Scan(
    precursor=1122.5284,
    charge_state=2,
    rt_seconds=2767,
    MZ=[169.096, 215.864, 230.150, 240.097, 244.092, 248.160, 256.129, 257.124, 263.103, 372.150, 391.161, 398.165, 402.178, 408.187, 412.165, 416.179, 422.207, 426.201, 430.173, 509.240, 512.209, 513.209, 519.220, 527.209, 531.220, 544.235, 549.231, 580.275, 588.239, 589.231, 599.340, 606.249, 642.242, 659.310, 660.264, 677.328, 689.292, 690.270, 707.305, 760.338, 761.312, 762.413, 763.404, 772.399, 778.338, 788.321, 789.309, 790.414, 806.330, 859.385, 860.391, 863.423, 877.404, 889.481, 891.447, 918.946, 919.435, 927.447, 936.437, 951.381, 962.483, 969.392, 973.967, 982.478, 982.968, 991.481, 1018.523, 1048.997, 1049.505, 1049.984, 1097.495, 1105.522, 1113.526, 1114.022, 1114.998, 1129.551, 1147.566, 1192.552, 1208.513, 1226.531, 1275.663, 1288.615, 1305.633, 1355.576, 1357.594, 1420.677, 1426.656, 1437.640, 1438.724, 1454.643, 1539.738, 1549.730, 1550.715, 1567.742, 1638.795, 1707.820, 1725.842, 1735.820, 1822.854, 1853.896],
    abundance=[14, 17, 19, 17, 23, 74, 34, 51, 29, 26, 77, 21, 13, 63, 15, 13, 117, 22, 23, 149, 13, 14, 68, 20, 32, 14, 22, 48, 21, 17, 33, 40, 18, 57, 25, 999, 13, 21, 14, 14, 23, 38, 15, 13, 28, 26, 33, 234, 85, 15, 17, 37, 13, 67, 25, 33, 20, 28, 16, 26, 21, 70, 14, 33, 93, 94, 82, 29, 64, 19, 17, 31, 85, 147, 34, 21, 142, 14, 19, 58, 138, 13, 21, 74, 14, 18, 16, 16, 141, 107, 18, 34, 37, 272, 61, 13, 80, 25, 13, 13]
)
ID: FDQQSAEYKEEVLPASC(pam)TK
Certainty: 90%
Modified residues: propionamide on C17 | Formula: C97H150N24O35S | Theoretical neutral mass: 2243.0416 Da | Error: +0.3 ppm | Intensity explained: 78% | Backbone bonds with an ion: 16 of 18 | Source protein: transketolase (Esi_0002_0327, D7FQF5) | Position in protein: 655-673 | Stretches of unproven order: A6-E7, T18-K19
Labelled peaks: internal PA 169.10 | y2-H2O 230.15 | internal DQ 244.09 | y2 248.16 | internal PAS 256.13 | internal QQ 257.12 | b2 263.10 | internal DQQ 372.15 | b3 391.16 | internal QSAE 416.18 | y3 422.21 | internal PASC(pam) 430.17 | y4 509.24 | b4 519.22 | internal PASC(pam)T 531.22 | y5 580.28 | b5-H2O 588.24 | b5-NH3 589.23 | b5 606.25 | b6-NH3 660.26 | y6 677.33 | y7-H2O 772.40 | a7 778.34 | b7-H2O 788.32 | b7-NH3 789.31 | y7 790.41 | b7 806.33 | y15++ 863.42 | y8 889.48 | y16-NH3++ 918.95 | y16++ 927.45 | b8-H2O 951.38 | b8 969.39 | y17-H2O++ 982.48 | y17-NH3++ 982.97 | y17++ 991.48 | y9 1018.52 | y18++ 1049.00 | y18++ iso1 1049.51 | b9 1097.50 | parent-H2O++ 1113.53 | parent-NH3++ 1114.02 | y10-H2O 1129.55 | y10 1147.57 | b10-H2O 1208.51 | b10 1226.53 | y11 1275.66 | b11 1355.58 | a12 1426.66 | y12 1438.72 | b12 1454.64 | b13-H2O 1549.73 | y14 1638.80 | y15-H2O 1707.82 | y15 1725.84 | b15 1735.82 | b16 1822.85 | y16 1853.90

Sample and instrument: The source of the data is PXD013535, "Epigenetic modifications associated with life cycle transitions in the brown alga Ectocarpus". Sample: Ectocarpus siliculosus. The sample: strain: Ec32; material: histones from isolated nuclei; extract: acid-extracted histones, SDS-PAGE gel band, protease digest. The digestion used trypsin. The measurements used Q Exactive HF-X as the mass spectrometer and HCD for fragmentation.